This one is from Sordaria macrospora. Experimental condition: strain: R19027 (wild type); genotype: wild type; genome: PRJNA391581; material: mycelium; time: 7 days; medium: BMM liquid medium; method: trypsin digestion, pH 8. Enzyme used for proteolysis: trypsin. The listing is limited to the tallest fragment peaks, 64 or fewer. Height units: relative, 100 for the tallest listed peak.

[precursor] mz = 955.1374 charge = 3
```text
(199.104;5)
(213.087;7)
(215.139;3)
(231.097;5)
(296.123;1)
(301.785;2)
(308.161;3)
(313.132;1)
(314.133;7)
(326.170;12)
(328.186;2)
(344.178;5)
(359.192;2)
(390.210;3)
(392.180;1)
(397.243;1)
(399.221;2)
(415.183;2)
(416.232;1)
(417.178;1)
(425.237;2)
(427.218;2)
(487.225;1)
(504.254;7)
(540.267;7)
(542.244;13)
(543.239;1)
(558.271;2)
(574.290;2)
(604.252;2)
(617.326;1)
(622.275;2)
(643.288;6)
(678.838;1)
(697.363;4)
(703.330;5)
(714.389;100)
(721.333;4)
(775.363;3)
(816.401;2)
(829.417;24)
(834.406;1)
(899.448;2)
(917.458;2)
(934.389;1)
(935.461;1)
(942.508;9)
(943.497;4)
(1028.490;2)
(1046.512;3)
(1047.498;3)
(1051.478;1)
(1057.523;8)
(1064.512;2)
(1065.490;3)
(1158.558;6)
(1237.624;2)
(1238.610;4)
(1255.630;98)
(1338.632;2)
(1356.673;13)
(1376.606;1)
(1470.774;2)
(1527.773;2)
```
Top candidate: ETIVDYLTEWSGITPTDLDPINSQR (99%)
Modified residues: none; Molecular formula: C126H195N31O45; Theoretical neutral mass: 2862.3923 Da; Share of listed intensity explained: 87%; Cleavages seen: 16 of 24; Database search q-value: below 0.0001; Species: Sordaria macrospora; Precursor neutral mass: 2862.390 Da; Order not fixed by the main ion series: E1-T2, V4-D5, L7-T8, W10-I13, S23-R25
Assignments:
390.210 → y3
504.254 → y4
617.326 → y5
714.389 → y6
829.417 → y7
942.508 → y8
1057.523 → y9
1158.558 → y10
1255.630 → y11
1356.673 → y12
678.838 → y12²⁺
231.097 → b2
344.178 → b3
558.271 → b5
721.333 → b6
935.461 → b8
1064.512 → b9
487.225 → y4-NH3
697.363 → y6-NH3
1237.624 → y11-H2O
1238.610 → y11-NH3
213.087 → b2-H2O
326.170 → b3-H2O
425.237 → b4-H2O
540.267 → b5-H2O
703.330 → b6-H2O
816.401 → b7-H2O
917.458 → b8-H2O
1046.512 → b9-H2O
215.139 → int(TI)
296.123 → int(PTD-H2O)
314.133 → int(PTD)
328.186 → int(IVD)
359.192 → int(SGIT)
392.180 → int(DYL)
415.183 → int(TPTD)
417.178 → int(TEW)
427.218 → int(PTDL)
542.244 → int(PTDLD)